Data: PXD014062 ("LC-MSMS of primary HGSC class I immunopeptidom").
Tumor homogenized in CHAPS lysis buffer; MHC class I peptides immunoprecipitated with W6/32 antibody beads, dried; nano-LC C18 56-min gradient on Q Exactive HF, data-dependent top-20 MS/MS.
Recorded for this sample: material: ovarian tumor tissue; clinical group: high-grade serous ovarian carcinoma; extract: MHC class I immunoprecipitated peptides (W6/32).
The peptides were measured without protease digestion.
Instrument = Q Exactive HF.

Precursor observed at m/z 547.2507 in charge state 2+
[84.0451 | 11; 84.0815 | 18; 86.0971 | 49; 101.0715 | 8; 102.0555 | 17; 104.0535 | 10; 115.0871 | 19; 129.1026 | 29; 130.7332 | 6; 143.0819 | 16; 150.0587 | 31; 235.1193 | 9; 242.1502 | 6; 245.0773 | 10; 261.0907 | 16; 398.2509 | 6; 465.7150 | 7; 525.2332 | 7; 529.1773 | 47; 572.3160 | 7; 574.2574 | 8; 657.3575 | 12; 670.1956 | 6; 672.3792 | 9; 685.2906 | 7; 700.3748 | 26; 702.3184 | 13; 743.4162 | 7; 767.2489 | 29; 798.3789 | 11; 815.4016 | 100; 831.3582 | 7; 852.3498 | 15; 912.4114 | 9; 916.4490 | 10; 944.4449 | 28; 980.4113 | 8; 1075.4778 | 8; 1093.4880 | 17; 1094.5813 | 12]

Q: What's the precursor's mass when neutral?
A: (m/z − 1.00728) × 2 = 1092.487 Da.

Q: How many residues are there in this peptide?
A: 9 residues long.

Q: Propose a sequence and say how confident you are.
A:
  IQRSSQDEM, 0.99

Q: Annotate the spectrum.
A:
150.0587	y1
852.3498	y7
980.4113	y8
242.1502	b2
398.2509	b3
572.3160	b5
700.3748	b6
815.4016	b7
944.4449	b8
261.0907	y2-H2O
798.3789	b7-NH3
672.3792	a6
916.4490	a8
245.0773	internal-DE
84.0451	E-H2O immonium
86.0971	L/I immonium
101.0715	Q immonium
102.0555	E immonium
104.0535	M immonium

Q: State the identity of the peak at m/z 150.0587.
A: The m/z 150.0587 peak is y1, meaning the last residue (M), charge 1+.

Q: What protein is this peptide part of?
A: E3 ubiquitin-protein ligase Praja-2 (PJA2, O43164), residues 256 to 264.